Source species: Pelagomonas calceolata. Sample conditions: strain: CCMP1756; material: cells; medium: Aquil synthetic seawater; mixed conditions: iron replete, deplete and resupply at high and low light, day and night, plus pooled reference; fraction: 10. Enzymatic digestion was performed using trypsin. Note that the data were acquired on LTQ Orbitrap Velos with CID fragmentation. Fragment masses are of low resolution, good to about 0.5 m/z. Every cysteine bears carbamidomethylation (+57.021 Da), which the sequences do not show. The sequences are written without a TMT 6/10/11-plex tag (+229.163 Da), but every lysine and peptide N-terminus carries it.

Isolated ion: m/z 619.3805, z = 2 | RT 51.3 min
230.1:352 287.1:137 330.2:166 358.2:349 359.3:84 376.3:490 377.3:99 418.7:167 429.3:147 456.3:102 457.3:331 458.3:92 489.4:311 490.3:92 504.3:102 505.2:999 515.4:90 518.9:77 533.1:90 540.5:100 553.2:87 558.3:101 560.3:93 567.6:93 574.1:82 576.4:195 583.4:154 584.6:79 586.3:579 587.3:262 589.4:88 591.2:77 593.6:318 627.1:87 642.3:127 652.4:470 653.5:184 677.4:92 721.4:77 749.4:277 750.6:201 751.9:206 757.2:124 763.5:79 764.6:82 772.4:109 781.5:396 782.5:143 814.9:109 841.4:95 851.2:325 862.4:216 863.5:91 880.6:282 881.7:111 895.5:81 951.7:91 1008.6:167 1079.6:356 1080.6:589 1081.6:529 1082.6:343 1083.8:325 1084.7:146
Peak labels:
ion	m/z
y1	376.3
y2	489.4
y3	652.4
y4	781.5
y5	880.6
y6	951.7
b1	287.1
b2	358.2
b3	457.3
b4	586.3
b5	749.4
b6	862.4
y4-H2O	763.5
a2	330.2
a3	429.3
a4	558.3
a5	721.4
b2 isotope	359.3
y1 isotope	377.3
b3 isotope	458.3
y2 isotope	490.3
b4 isotope	587.3
y3 isotope	653.5
y4 isotope	782.5
b6 isotope	863.5
y5 isotope	881.7
Rank 1: GAVEYLK
Conf.: 99%
Mods: only the fixed ones | Calculated monoisotopic mass: 1236.7484 Da | Mass error: -1.6 ppm | Matched intensity: 43% | Cleavages seen: 6 of 6 | Protein: GRIP domain-containing protein (PCAL00307_LOCUS10688, A0A7S3ZVF3) | Position in protein: 551-557 | Species: Pelagomonas calceolata | Neutral mass: 1236.746 Da